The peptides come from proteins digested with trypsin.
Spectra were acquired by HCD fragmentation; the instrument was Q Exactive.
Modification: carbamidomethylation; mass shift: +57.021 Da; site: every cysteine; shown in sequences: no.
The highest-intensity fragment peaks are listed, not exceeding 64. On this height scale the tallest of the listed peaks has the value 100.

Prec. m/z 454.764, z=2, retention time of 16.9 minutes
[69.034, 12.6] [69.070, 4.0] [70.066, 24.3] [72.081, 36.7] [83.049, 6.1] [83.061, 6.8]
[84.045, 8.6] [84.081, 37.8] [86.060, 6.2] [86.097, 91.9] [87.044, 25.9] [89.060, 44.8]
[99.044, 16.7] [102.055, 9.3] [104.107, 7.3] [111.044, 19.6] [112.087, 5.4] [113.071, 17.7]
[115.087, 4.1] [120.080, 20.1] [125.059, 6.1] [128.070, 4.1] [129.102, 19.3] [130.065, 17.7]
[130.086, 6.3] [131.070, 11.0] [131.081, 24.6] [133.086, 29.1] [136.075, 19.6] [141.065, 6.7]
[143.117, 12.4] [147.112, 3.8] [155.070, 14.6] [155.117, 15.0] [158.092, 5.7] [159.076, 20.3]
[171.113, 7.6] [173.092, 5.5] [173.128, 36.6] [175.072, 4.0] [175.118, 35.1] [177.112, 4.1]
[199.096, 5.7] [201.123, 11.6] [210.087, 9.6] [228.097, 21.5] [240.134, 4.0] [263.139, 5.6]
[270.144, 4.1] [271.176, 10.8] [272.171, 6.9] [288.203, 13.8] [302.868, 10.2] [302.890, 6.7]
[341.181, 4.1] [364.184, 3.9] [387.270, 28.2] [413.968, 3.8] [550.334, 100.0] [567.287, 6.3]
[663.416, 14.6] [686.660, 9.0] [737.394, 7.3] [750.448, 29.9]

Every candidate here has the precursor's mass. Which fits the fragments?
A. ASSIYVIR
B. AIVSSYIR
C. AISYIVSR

A, sequence ASSIYVIR.

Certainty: 99%
Matched peaks:
175.12	y1
288.20	y2
387.27	y3
550.33	y4
663.42	y5
750.45	y6
159.08	b2
158.09	y1-NH3
271.18	y2-NH3
141.07	b2-H2O
228.10	b3-H2O
341.18	b4-H2O
131.08	a2
173.13	internal SI-CO
175.07	internal SS
201.12	internal SI
263.14	internal YV
364.18	internal SIY
72.08	imm(V)
86.10	imm(L/I)
112.09	imm(R-NH3)
136.08	imm(Y)